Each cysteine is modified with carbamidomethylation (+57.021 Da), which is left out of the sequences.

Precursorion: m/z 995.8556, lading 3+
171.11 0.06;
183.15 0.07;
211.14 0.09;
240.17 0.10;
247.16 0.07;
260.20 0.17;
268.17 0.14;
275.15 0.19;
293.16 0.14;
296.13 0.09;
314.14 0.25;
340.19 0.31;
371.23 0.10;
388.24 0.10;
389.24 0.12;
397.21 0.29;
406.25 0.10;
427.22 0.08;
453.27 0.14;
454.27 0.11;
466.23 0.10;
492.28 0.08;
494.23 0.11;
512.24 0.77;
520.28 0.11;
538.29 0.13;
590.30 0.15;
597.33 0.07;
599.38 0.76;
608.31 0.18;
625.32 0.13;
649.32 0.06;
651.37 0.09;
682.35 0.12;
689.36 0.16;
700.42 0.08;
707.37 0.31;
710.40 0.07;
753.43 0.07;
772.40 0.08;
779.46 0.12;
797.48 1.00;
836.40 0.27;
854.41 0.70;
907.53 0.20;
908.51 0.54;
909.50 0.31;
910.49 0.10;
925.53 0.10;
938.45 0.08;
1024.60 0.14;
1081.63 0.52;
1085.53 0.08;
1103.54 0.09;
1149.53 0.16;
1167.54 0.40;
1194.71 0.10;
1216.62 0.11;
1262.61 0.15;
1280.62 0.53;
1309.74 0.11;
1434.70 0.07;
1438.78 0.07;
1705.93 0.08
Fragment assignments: 797.48 = y7; 512.24 = PGLED internal; 599.38 = y5; 854.41 = b7; 908.51 = y8-NH3; 1280.62 = b11; 1081.63 = y10; 1167.54 = b10; 707.37 = b6; 340.19 = PLE internal; 397.21 = PGLE internal; 836.40 = b7-H2O; 314.14 = PTD internal; 907.53 = y8-H2O; 275.15 = b2-H2O; 608.31 = b5; 260.20 = y2; 1149.53 = b10-H2O; 689.36 = b6-H2O; 1262.61 = b11-H2O; 590.30 = b5-H2O; 268.17 = LPG internal; 453.27 = PLEL internal; 1024.60 = y9; 293.16 = b2; 625.32 = PGLEDL internal; 538.29 = PTPLE internal; 779.46 = y7-H2O; 389.24 = y3; 454.27 = y8-H2O++; 1309.74 = y12; 1216.62 = b11-CH4SO; 925.53 = y8; 371.23 = y3-H2O; 406.25 = b3; 388.24 = b3-H2O; 1194.71 = y11; 1103.54 = b10-CH4SO; 211.14 = LP internal; 651.37 = PTPLEL internal; 296.13 = PTD-H2O internal; 1705.93 = y16; 700.42 = y6; 427.22 = PTDL internal; 1434.70 = b13; 183.15 = LP-CO internal; 1438.78 = y13; 171.11 = GL internal
Best hit: [Acetyl]-IHISDVM[Oxidation]PTDLPGLEDLGVQPTPLELK
Assignment confidence: fairly high
Next best: -
Modifications: acetylation on the N-terminus and oxidation on M7
Formula: C133H217N31O44S
Mass error: +1.1 ppm
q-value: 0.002
Organism: Mus musculus
Precursor neutral mass: 2984.545 Da
Stretches of unproven order: I1-H2, S4-D5, P8-D10, P12-G13, P23-L24, L26-K27

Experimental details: Species of origin: Mus musculus. Experimental condition: material: cerebral cortex; treatment: naive (no nerve injury); fraction: 5. Digestion protease: trypsin. Instrument = Orbitrap Fusion; fragmentation = HCD.